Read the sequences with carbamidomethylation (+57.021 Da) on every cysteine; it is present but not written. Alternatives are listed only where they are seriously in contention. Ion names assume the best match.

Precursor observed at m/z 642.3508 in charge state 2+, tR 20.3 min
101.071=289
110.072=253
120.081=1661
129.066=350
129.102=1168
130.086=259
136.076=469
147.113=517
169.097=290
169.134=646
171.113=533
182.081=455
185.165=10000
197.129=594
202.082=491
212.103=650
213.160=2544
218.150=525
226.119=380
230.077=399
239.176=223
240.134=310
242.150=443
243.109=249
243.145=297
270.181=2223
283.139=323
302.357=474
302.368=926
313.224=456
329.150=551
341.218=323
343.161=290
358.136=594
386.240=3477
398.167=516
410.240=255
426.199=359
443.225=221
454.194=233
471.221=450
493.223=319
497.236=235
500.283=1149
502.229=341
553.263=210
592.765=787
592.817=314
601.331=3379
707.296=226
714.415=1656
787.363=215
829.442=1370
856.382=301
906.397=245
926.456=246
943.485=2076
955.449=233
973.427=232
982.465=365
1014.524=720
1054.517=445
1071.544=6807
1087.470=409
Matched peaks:
- 101.071: GA-CO internal
- 129.066: GA internal
- 129.102: y1-H2O
- 130.086: y1-NH3
- 147.113: y1
- 169.097: PA internal
- 171.113: IG internal
- 185.165: a2
- 202.082: ND-CO internal
- 212.103: NP internal
- 213.160: b2
- 218.150: y2
- 230.077: ND internal
- 240.134: PAA internal
- 242.150: IGA internal
- 243.109: GAN internal
- 270.181: b3
- 283.139: NPA internal
- 313.224: a4
- 341.218: b4
- 343.161: NDI internal
- 358.136: GAND internal
- 386.240: y4
- 500.283: y5
- 553.263: b6-NH3
- 592.817: y12 2+
- 601.331: y6
- 714.415: y7
- 829.442: y8
- 926.456: y9-NH3
- 943.485: y9
- 1014.524: y10
- 1054.517: y11-NH3
- 1071.544: y11
First choice: VIGANDITNPAAK [99%]
Monoisotopic mass: 1282.6881 Da
Precursor error: -0.8 ppm
Intensity explained: 78%
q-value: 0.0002
Cleavage: one end was not made by the enzyme

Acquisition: Sampled organism(s): Legionella pneumophila. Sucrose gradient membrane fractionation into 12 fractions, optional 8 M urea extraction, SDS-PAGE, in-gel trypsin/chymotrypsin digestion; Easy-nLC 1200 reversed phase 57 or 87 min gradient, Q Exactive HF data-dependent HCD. Digestion enzyme: trypsin. Acquired with HCD fragmentation.